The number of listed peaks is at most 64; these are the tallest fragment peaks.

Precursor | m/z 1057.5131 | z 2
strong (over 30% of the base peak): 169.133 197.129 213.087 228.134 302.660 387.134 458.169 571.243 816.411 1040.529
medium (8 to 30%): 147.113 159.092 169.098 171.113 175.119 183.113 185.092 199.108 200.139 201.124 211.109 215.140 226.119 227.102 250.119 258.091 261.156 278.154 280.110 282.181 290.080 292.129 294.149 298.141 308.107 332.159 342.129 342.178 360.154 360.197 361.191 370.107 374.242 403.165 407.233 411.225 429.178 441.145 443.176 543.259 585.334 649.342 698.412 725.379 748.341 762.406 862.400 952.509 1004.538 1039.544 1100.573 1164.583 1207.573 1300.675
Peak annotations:
147.11,y1 +K
294.15,y2 +M[Oxidation]
407.23,y3 +L
649.34,y5 +NQ
762.41,y6 +L
1004.54,y8 +EL
1164.58,y9 +C[Carbamidomethyl]
228.13,b2 +IN
585.33,y5-CH4SO
1100.57,y9-CH4SO
211.11,b2-NH3
200.14,a2
Candidate sequences:
- INYPDFSLC[Carbamidomethyl]ELLNQLM[Oxidation]K, 0.90
Mods: carbamidomethylation on C9 and oxidation on M16; Theoretical neutral mass: 2113.0224 Da; Precursor mass error: -5.1 ppm; Matched intensity: 20%; Backbone bonds with an ion: 8 of 16; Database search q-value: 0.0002; From protein: glutathione transferase (EMGST1, Q27653); Location: 153-169; Precursor neutral mass: 2113.012 Da; Order taken from the database: I1-N2, Y3-L8, E10-L11, N13-Q14

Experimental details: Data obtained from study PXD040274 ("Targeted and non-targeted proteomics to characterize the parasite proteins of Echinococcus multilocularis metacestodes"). organism=Echinococcus multilocularis. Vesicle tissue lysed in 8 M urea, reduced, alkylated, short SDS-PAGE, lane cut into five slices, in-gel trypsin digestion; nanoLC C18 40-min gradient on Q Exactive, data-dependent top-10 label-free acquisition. Sample details: material: metacestode vesicle tissue; method: nanoLC C18, Q Exactive, data-dependent label-free. Proteolytic enzyme: trypsin. The spectra were recorded with HCD fragmentation.